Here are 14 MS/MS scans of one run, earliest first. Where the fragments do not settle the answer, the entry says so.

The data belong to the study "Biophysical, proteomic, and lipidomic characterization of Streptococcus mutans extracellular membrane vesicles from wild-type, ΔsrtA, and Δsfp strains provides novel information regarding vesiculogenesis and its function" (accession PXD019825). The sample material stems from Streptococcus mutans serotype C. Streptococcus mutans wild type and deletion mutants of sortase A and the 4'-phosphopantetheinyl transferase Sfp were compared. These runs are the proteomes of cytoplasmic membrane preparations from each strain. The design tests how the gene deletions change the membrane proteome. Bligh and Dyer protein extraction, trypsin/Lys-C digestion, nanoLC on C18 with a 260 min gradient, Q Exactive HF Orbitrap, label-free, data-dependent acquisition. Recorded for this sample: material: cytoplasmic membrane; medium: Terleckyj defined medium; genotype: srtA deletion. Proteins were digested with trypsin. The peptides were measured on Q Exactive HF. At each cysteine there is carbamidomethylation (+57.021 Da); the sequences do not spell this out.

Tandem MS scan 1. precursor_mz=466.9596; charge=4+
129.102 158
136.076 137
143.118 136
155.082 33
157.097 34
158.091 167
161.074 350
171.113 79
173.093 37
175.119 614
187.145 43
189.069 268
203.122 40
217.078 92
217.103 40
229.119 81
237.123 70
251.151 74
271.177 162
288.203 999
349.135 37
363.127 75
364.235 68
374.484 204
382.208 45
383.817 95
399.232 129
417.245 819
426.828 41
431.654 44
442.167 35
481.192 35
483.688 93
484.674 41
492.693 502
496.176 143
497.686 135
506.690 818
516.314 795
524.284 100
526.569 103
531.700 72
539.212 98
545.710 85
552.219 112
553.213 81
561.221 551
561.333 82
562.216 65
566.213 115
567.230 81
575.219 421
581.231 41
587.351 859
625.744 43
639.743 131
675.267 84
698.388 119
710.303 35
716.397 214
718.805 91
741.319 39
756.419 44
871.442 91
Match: GMVPSGASTGEHEAVELR, carrying a calcium ion in place of two protons (+37.947 Da) at an undetermined site - 0.40; or none of these - 0.60
Fragment matches:
129.102 158 none
136.076 137 none
143.118 136 AV-CO internal
155.082 33 none
157.097 34 none
158.091 167 y1-NH3
161.074 350 a2
171.113 79 AV internal
173.093 37 none
175.119 614 y1
187.145 43 none
189.069 268 b2
203.122 40 none
217.078 92 none
217.103 40 none
229.119 81 VE internal
237.123 70 none
251.151 74 none
271.177 162 y2-NH3
288.203 999 y2
349.135 37 none
363.127 75 none
364.235 68 none
374.484 204 none
382.208 45 none
383.817 95 none
399.232 129 y3-H2O
417.245 819 y3
426.828 41 none
431.654 44 none
442.167 35 none
481.192 35 none
483.688 93 none
484.674 41 none
492.693 502 none
496.176 143 none
497.686 135 none
506.690 818 none
516.314 795 y4
524.284 100 none
526.569 103 y15 3+
531.700 72 none
539.212 98 none
545.710 85 none
552.219 112 none
553.213 81 none
561.221 551 none
561.333 82 none
562.216 65 none
566.213 115 b12-H2O 2+
567.230 81 none
575.219 421 b12 2+
581.231 41 none
587.351 859 y5
625.744 43 none
639.743 131 b13 2+
675.267 84 none
698.388 119 y6-H2O
710.303 35 none
716.397 214 y6
718.805 91 none
741.319 39 none
756.419 44 none
871.442 91 none

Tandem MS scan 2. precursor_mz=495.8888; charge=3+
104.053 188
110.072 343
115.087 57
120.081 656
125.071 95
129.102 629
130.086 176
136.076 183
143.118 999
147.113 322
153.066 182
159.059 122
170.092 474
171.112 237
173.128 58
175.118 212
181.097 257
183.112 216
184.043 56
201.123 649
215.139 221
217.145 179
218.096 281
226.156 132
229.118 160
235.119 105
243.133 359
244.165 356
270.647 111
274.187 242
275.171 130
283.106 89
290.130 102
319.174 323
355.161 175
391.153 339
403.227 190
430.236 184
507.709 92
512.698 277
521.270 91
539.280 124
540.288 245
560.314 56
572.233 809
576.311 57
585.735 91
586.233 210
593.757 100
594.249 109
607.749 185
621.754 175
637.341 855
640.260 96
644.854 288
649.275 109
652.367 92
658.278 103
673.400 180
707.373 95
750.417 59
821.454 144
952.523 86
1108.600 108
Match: GLETAVGDEGGFAPK with a calcium ion in place of two protons (+37.947 Da); the site is not settled - 0.40; or none of these - 0.60
Fragment matches:
104.053 188 none
110.072 343 none
115.087 57 none
120.081 656 Imm-F
125.071 95 none
129.102 629 y1-H2O
130.086 176 y1-NH3
136.076 183 none
143.118 999 a2
147.113 322 y1
153.066 182 none
159.059 122 none
170.092 474 none
171.112 237 b2
173.128 58 none
175.118 212 none
181.097 257 none
183.112 216 none
184.043 56 none
201.123 649 none
215.139 221 none
217.145 179 none
218.096 281 none
226.156 132 y2-H2O
229.118 160 none
235.119 105 none
243.133 359 none
244.165 356 y2
270.647 111 none
274.187 242 none
275.171 130 none
283.106 89 none
290.130 102 none
319.174 323 none
355.161 175 none
391.153 339 none
403.227 190 none
430.236 184 none
507.709 92 y10 2+
512.698 277 none
521.270 91 none
539.280 124 none
540.288 245 none
560.314 56 none
572.233 809 none
576.311 57 y6
585.735 91 none
586.233 210 none
593.757 100 y12 2+
594.249 109 none
607.749 185 none
621.754 175 none
637.341 855 none
640.260 96 none
644.854 288 none
649.275 109 y13-H2O 2+
652.367 92 none
658.278 103 y13 2+
673.400 180 none
707.373 95 none
750.417 59 none
821.454 144 none
952.523 86 none
1108.600 108 none

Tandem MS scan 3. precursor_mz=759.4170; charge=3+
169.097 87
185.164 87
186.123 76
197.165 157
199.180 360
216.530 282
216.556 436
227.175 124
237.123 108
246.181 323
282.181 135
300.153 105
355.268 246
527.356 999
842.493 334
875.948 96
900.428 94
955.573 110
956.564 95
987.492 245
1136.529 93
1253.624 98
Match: KLISTYADEN[Deamidated]GKLTVDPAIVK - 0.90
Fragment matches:
169.097 87 PA internal
185.164 87 none
186.123 76 GK internal
197.165 157 none
199.180 360 LI-CO internal
216.530 282 none
216.556 436 none
227.175 124 LI internal
237.123 108 none
246.181 323 y2
282.181 135 PAI internal
300.153 105 none
355.268 246 b3
527.356 999 y5
842.493 334 y8
875.948 96 none
900.428 94 none
955.573 110 y9
956.564 95 none
987.492 245 none
1136.529 93 b10
1253.624 98 none

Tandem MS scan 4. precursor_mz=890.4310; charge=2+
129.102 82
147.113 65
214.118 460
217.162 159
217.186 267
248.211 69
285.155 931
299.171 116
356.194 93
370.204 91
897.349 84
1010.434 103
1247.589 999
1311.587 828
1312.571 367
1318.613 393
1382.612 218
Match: VNAIAPGFIE[Methyl]SDM[Oxidation]TER - 0.15; or VNAIAPGFIESDM[Oxidation]TE[Methyl]R - 0.15; or VNAIAPGFIESD[Methyl]M[Oxidation]TER - 0.10; or none of these - 0.60
These differ only in where the modification sits.
Fragment matches (best match):
129.102 82 none
147.113 65 none
214.118 460 b2
217.162 159 none
217.186 267 none
248.211 69 none
285.155 931 b3
299.171 116 NAI internal
356.194 93 none
370.204 91 NAIA internal
897.349 84 y7
1010.434 103 y8
1247.589 999 y11-CH4SO
1311.587 828 y11
1312.571 367 none
1318.613 393 y12-CH4SO
1382.612 218 y12

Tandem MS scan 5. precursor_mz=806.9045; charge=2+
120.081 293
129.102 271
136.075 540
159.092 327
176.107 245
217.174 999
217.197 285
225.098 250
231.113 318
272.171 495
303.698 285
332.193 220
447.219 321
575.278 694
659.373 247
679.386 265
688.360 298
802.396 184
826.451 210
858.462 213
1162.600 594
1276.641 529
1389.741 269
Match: FTAGNTYGLIGAN[Deamidated]GAGK - 0.90
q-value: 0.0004
Fragment matches:
120.081 293 Imm-F
129.102 271 y1-H2O
136.075 540 Imm-Y
159.092 327 none
176.107 245 none
217.174 999 none
217.197 285 none
225.098 250 none
231.113 318 b2-H2O
272.171 495 none
303.698 285 none
332.193 220 y4
447.219 321 y5
575.278 694 y7
659.373 247 none
679.386 265 none
688.360 298 y8
802.396 184 none
826.451 210 none
858.462 213 y10
1162.600 594 none
1276.641 529 none
1389.741 269 none

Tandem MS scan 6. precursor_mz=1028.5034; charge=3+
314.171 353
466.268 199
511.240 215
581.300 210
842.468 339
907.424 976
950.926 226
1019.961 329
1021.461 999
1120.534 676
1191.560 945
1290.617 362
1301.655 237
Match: ALEVATTRPETMFGDTAVAVNPNDDRYK via the M+2 peak - 0.90
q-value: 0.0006
Fragment matches:
314.171 353 b3
466.268 199 y3
511.240 215 y8 2+
581.300 210 y4
842.468 339 b8
907.424 976 y7
950.926 226 none
1019.961 329 none
1021.461 999 y8
1120.534 676 y9
1191.560 945 y10
1290.617 362 y23-H2O 2+
1301.655 237 none

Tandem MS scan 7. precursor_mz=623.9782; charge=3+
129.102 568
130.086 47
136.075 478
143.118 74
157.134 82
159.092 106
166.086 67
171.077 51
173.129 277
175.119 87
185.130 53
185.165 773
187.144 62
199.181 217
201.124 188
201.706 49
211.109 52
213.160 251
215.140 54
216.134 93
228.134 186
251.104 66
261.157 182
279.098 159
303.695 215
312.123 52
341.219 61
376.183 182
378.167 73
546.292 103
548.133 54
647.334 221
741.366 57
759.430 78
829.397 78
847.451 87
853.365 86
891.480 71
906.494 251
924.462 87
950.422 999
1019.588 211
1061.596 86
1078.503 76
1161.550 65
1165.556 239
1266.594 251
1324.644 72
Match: IVYDITSKPPATVEWE and a sodium ion in place of a proton (+21.982 Da), position not fixed by the fragments - 0.40; or none of these - 0.60
Fragment matches:
129.102 568 none
130.086 47 none
136.075 478 Imm-Y
143.118 74 none
157.134 82 none
159.092 106 Imm-W
166.086 67 none
171.077 51 none
173.129 277 TV-CO internal
175.119 87 none
185.130 53 none
185.165 773 a2
187.144 62 IT-CO internal
199.181 217 none
201.124 188 TV internal
201.706 49 none
211.109 52 none
213.160 251 b2
215.140 54 IT internal
216.134 93 SK internal
228.134 186 none
251.104 66 YD-CO internal
261.157 182 none
279.098 159 YD internal
303.695 215 none
312.123 52 none
341.219 61 none
376.183 182 none
378.167 73 VYD internal
546.292 103 none
548.133 54 none
647.334 221 none
741.366 57 none
759.430 78 none
829.397 78 y14 2+
847.451 87 none
853.365 86 y7
891.480 71 none
906.494 251 none
924.462 87 none
950.422 999 y8
1019.588 211 none
1061.596 86 none
1078.503 76 y9
1161.550 65 none
1165.556 239 y10
1266.594 251 y11
1324.644 72 none

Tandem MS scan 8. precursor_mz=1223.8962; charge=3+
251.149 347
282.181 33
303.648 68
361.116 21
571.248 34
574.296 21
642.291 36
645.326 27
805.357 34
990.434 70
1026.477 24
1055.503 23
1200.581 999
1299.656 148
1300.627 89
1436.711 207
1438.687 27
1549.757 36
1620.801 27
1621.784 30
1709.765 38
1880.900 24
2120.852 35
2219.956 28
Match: LHPLACEAYNADFDGDQMAIHVPLSEEAQAEAR via the M+1 peak - 0.85; or none of these - 0.15
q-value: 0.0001
Fragment matches:
251.149 347 b2
282.181 33 PLA internal
303.648 68 none
361.116 21 ACE internal
571.248 34 none
574.296 21 y5
642.291 36 PLACEA internal
645.326 27 y6
805.357 34 none
990.434 70 y9
1026.477 24 y19 2+
1055.503 23 b9
1200.581 999 y11
1299.656 148 y12
1300.627 89 none
1436.711 207 y13
1438.687 27 none
1549.757 36 none
1620.801 27 none
1621.784 30 none
1709.765 38 y31 2+
1880.900 24 none
2120.852 35 none
2219.956 28 none

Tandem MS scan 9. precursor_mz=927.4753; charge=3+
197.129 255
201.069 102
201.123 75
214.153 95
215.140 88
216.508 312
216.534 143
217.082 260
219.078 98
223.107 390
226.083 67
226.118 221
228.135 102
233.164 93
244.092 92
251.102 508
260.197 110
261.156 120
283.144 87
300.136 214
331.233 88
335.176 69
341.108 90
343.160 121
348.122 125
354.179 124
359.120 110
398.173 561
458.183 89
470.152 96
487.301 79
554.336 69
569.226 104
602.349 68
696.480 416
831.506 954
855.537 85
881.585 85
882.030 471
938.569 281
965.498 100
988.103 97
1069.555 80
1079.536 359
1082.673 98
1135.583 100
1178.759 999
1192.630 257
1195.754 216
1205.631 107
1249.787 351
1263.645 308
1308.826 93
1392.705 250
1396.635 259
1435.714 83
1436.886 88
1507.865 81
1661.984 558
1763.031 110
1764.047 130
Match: SYFIMSDSGGVQ[Deamidated]EEAPSLGKPVLVLR - 0.75; or SYFIMSDSGGVQEEAPSLGKPVLVLR via the M+1 peak - 0.15
A deamidated peptide is hard to tell from a heavier isotope of the unmodified one.
Fragment matches (best match):
197.129 255 none
201.069 102 none
201.123 75 none
214.153 95 none
215.140 88 none
216.508 312 none
216.534 143 none
217.082 260 none
219.078 98 none
223.107 390 a2
226.083 67 none
226.118 221 none
228.135 102 none
233.164 93 none
244.092 92 none
251.102 508 b2
260.197 110 none
261.156 120 none
283.144 87 none
300.136 214 none
331.233 88 none
335.176 69 none
341.108 90 none
343.160 121 GGVQ[Deamidated] internal
348.122 125 none
354.179 124 none
359.120 110 none
398.173 561 b3
458.183 89 none
470.152 96 none
487.301 79 none
554.336 69 none
569.226 104 none
602.349 68 none
696.480 416 y6
831.506 954 none
855.537 85 none
881.585 85 y8
882.030 471 none
938.569 281 none
965.498 100 none
988.103 97 none
1069.555 80 none
1079.536 359 none
1082.673 98 none
1135.583 100 y22 2+
1178.759 999 y11
1192.630 257 none
1195.754 216 none
1205.631 107 none
1249.787 351 y12
1263.645 308 none
1308.826 93 none
1392.705 250 none
1396.635 259 none
1435.714 83 none
1436.886 88 none
1507.865 81 y14
1661.984 558 none
1763.031 110 none
1764.047 130 none

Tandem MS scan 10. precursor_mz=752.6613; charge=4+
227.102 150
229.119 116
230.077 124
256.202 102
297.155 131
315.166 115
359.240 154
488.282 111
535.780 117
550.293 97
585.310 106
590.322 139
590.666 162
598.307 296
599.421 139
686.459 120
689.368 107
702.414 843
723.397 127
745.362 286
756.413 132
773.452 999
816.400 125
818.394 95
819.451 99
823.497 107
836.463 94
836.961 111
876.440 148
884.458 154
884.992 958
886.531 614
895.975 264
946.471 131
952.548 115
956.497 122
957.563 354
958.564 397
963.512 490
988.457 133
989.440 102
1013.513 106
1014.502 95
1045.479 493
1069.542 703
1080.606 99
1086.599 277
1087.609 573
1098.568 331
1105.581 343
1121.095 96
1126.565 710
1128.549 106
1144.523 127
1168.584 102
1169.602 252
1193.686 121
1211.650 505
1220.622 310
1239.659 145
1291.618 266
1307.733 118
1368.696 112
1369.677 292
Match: LSNLIEVTAYIPGIGHNLQEHSVVLIR with a sodium ion in place of a proton (+21.982 Da); the site is not settled - 0.40; or none of these - 0.60
Fragment matches:
227.102 150 none
229.119 116 none
230.077 124 none
256.202 102 none
297.155 131 b3-H2O
315.166 115 b3
359.240 154 none
488.282 111 none
535.780 117 none
550.293 97 none
585.310 106 none
590.322 139 y16 3+
590.666 162 none
598.307 296 none
599.421 139 y5
686.459 120 y6
689.368 107 none
702.414 843 none
723.397 127 none
745.362 286 none
756.413 132 none
773.452 999 none
816.400 125 none
818.394 95 none
819.451 99 none
823.497 107 y7
836.463 94 y15 2+
836.961 111 y15 2+ 13C
876.440 148 none
884.458 154 none
884.992 958 y16 2+
886.531 614 none
895.975 264 none
946.471 131 b9-NH3
952.548 115 y8
956.497 122 none
957.563 354 none
958.564 397 none
963.512 490 b9
988.457 133 none
989.440 102 none
1013.513 106 none
1014.502 95 none
1045.479 493 none
1069.542 703 none
1080.606 99 y9
1086.599 277 none
1087.609 573 none
1098.568 331 a10
1105.581 343 none
1121.095 96 none
1126.565 710 b10
1128.549 106 none
1144.523 127 none
1168.584 102 none
1169.602 252 none
1193.686 121 y10
1211.650 505 a11
1220.622 310 none
1239.659 145 b11
1291.618 266 none
1307.733 118 y11
1368.696 112 none
1369.677 292 none

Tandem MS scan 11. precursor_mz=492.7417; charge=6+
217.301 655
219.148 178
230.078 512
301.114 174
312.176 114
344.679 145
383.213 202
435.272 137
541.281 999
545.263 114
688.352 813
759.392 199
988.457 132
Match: NDPELGKYWASLGDGIFVNDAFGTAHR via the M+1 peak - 0.90
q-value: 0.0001
Fragment matches:
217.301 655 none
219.148 178 none
230.078 512 b2
301.114 174 NDA internal
312.176 114 y2
344.679 145 y6 2+
383.213 202 y3
435.272 137 none
541.281 999 y5
545.263 114 none
688.352 813 y6
759.392 199 y7
988.457 132 y9

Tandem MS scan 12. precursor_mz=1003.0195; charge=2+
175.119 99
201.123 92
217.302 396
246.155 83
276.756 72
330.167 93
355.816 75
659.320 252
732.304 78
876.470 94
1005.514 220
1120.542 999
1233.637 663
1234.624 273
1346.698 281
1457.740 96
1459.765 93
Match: DLTTDLLIN[Deamidated]ESIVTTEAR - 0.90
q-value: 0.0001
Fragment matches:
175.119 99 y1
201.123 92 a2
217.302 396 none
246.155 83 y2
276.756 72 none
330.167 93 b3
355.816 75 none
659.320 252 b6
732.304 78 none
876.470 94 y8
1005.514 220 y9
1120.542 999 y10
1233.637 663 y11
1234.624 273 none
1346.698 281 y12
1457.740 96 none
1459.765 93 y13

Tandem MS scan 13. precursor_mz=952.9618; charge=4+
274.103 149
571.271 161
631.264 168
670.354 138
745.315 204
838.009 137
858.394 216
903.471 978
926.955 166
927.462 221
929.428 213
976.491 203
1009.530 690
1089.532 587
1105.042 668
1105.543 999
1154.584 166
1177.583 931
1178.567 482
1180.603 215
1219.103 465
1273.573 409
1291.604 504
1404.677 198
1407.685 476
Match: HCYGINLATGDAVEVGEAVGTIAAQSIGEPGTQLTMR and a sodium ion in place of a proton (+21.982 Da), position not fixed by the fragments - 0.40; or none of these - 0.60
Fragment matches:
274.103 149 TGD internal
571.271 161 none
631.264 168 b5
670.354 138 none
745.315 204 b6
838.009 137 none
858.394 216 b7
903.471 978 y8
926.955 166 y18 2+
927.462 221 y18 2+ 13C
929.428 213 b8
976.491 203 y19 2+
1009.530 690 none
1089.532 587 none
1105.042 668 y22 2+
1105.543 999 b22-H2O 2+
1154.584 166 y23 2+
1177.583 931 none
1178.567 482 none
1180.603 215 none
1219.103 465 y24 2+
1273.573 409 b12
1291.604 504 none
1404.677 198 none
1407.685 476 none

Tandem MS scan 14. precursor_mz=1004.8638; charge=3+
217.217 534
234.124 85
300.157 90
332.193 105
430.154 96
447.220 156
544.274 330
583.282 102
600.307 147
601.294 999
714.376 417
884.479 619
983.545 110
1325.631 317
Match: NFGGLTAVGDVTLELNEGELVGLIGPN[Deamidated]GAGK - 0.60; or none of these - 0.40
Fragment matches:
217.217 534 none
234.124 85 a2
300.157 90 GEL internal
332.193 105 y4
430.154 96 NEGE internal
447.220 156 y5
544.274 330 y6
583.282 102 none
600.307 147 none
601.294 999 y7
714.376 417 y8
884.479 619 y10
983.545 110 y11
1325.631 317 none